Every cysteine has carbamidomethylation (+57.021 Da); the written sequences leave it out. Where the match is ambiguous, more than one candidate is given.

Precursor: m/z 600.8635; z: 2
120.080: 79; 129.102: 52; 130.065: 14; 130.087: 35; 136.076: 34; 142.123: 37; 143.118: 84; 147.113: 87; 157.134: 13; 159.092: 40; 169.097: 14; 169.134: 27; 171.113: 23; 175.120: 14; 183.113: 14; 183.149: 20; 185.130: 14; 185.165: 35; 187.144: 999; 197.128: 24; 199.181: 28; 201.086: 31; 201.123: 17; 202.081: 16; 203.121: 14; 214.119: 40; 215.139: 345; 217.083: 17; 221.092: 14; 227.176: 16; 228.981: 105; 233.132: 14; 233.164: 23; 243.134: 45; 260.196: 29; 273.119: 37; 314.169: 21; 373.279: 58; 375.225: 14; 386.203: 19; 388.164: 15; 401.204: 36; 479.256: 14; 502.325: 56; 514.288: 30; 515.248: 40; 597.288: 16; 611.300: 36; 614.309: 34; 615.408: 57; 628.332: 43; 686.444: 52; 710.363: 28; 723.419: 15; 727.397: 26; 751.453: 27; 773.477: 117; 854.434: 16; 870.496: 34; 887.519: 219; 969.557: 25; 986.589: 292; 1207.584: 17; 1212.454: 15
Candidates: {"TIVNSALELIK": "very high, 99%"}
Mods: none
Formula: C54H97N13O17
Precursor error: -0.1 ppm
Explained intensity: 72%
Backbone bonds with an ion: 9 of 10
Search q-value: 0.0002
Precursor neutral mass: 1199.712 Da
Order taken from the database: T1-I2
Peaks accounted for: y1-H2O+ at 129.10, y1-NH3+ at 130.09, y1+ at 147.11, internal-AL-CO at 157.13, internal-AL at 185.13, a2+ at 187.14, b2-H2O+ at 197.13, internal-LI-CO at 199.18, internal-NS at 202.08, internal-VN at 214.12, b2+ at 215.14, internal-LI at 227.18, internal-LE at 243.13, y2+ at 260.20, internal-NSA at 273.12, internal-ALE at 314.17, y3+ at 373.28, internal-NSAL at 386.20, internal-SALE at 401.20, y4+ at 502.33, y5+ at 615.41, y6+ at 686.44, y7+ at 773.48, y8-NH3+ at 870.50, y8+ at 887.52, y9-NH3+ at 969.56, y9+ at 986.59

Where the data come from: The sample: organism: Metallosphaera javensis; material: whole cells; treatment: none (host monoculture). The sample was digested using trypsin. Fragmentation by HCD; spectra measured on Orbitrap Exploris 480.